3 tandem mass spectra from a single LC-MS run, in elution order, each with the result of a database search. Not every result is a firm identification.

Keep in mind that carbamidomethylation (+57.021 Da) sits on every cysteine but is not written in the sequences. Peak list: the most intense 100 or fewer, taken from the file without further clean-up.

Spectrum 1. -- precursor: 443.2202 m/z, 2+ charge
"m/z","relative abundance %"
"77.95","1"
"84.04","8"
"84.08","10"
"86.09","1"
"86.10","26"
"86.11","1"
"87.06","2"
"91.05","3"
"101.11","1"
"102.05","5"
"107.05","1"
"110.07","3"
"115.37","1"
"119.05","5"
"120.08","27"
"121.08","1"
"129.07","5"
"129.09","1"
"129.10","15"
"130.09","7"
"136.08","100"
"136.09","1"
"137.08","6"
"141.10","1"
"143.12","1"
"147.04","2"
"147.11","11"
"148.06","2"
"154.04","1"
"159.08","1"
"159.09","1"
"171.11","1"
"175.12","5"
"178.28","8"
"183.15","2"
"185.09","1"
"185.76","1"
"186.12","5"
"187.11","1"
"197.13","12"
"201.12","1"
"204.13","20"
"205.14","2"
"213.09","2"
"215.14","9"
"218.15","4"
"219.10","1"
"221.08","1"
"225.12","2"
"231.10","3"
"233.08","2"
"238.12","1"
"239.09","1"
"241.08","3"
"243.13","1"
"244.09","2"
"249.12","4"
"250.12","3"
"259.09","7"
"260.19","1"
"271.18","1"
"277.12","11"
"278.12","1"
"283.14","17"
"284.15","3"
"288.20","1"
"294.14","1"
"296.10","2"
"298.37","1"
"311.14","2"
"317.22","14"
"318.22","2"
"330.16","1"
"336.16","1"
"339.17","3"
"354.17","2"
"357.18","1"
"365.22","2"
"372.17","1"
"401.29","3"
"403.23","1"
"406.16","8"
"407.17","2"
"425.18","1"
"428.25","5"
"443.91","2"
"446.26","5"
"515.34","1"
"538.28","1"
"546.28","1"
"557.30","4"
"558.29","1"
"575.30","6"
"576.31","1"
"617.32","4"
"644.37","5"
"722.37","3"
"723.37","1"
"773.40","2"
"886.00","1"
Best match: YFEELGK (confident)
PTMs: none | Share of listed intensity explained: 75% | Organism: Homo sapiens | Termini: one end was not made by the enzyme
Peak labels: 84.04 immonium E-18, 84.08 immonium K-17, 86.10 immonium L/I, 101.11 immonium K, 102.05 immonium E, 120.08 immonium F, 121.08 immonium F iso1, 129.10 y1-18, 130.09 y1-17, 136.08 immonium Y, 137.08 immonium Y iso1, 143.12 LG-28 internal, 147.11 y1, 171.11 LG internal, 186.12 y2-18, 187.11 y2-17, 204.13 y2, 205.14 y2 iso1, 215.14 EL-28 internal, 225.12 EL-18 internal, 231.10 EE-28 internal, 241.08 EE-18 internal, 243.13 EL internal, 249.12 FE-28 internal, 259.09 EE internal, 277.12 FE internal, 283.14 a2, 284.15 a2 iso1, 311.14 b2, 317.22 y3, 318.22 y3 iso1, 354.17 EEL-18 internal, 372.17 EEL internal, 406.16 FEE internal, 407.17 FEE internal iso1, 428.25 y4-18, 446.26 y4, 557.30 y5-18, 558.29 y5-18 iso1, 575.30 y5, 576.31 y5 iso1, 722.37 y6

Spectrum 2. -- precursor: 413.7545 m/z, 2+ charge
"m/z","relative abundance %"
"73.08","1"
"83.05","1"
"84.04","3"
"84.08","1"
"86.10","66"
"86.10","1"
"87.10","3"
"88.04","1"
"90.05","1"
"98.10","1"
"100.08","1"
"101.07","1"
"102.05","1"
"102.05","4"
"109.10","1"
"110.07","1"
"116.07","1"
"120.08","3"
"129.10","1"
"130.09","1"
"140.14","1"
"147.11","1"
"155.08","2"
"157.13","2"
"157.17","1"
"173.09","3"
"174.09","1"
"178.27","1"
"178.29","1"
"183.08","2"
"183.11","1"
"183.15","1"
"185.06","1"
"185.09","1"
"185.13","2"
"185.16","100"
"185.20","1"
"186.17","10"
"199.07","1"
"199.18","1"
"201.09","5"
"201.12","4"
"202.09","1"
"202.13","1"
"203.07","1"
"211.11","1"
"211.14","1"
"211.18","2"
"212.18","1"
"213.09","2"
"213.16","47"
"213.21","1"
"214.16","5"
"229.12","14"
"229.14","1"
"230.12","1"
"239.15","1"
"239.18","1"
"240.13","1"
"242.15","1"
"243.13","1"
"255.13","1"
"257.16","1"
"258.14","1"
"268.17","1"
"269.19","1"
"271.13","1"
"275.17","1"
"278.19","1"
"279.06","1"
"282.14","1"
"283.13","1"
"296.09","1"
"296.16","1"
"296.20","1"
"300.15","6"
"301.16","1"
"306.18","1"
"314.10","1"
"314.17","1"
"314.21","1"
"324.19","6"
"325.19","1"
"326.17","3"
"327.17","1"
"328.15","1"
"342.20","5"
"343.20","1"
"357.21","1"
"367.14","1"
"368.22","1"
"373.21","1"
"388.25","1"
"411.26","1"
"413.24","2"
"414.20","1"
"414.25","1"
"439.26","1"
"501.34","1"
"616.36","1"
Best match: unidentified

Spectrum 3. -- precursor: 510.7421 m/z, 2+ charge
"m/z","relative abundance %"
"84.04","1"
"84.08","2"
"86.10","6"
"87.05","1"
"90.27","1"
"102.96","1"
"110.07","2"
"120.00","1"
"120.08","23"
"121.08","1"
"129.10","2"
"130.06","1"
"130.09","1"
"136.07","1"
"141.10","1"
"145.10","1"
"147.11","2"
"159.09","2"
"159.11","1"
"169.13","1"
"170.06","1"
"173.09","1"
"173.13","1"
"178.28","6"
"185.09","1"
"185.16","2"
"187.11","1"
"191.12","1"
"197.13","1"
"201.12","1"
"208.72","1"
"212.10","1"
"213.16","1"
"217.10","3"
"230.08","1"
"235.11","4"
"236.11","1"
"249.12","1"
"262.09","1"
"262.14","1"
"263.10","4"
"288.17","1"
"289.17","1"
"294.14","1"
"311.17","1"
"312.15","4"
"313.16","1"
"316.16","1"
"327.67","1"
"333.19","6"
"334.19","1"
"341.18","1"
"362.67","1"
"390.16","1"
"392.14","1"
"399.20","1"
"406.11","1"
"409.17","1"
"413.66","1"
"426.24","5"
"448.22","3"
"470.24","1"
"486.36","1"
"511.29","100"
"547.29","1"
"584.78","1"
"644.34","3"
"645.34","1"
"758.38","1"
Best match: FDNPVDWK (confident)
PTMs: none | Share of listed intensity explained: 31% | Organism: Homo sapiens | Termini: one end was not made by the enzyme
Peak labels: 84.08 immonium K-17, 87.05 immonium N, 120.08 immonium F, 121.08 immonium F iso1, 129.10 y1-18, 130.09 y1-17, 147.11 y1, 159.09 immonium W, 169.13 PV-28 internal, 197.13 PV internal, 212.10 NP internal, 230.08 DN internal, 235.11 a2, 236.11 a2 iso1, 263.10 b2, 311.17 NPV internal, 312.15 PVD internal, 313.16 PVD internal iso1, 316.16 y2-17, 333.19 y2, 334.19 y2 iso1, 448.22 y3, 547.29 y4, 644.34 y5, 645.34 y5 iso1, 758.38 y6

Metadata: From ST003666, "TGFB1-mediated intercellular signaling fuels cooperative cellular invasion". organism=Homo sapiens. The study asks how leader and follower cell subpopulations, isolated from a collectively invading cancer cell population by image-guided selection (SaGA), communicate during cooperative invasion. Conditioned media from the two subpopulations were compared by label-free proteomics to define differences in their secreted proteins. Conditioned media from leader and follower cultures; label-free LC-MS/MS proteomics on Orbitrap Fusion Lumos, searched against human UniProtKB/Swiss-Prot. The sample: material: conditioned medium; strain: leader subpopulation. Protease used: trypsin. MS instrument: Thermo Orbitrap Fusion Lumos Tribrid | fragmentation: HCD.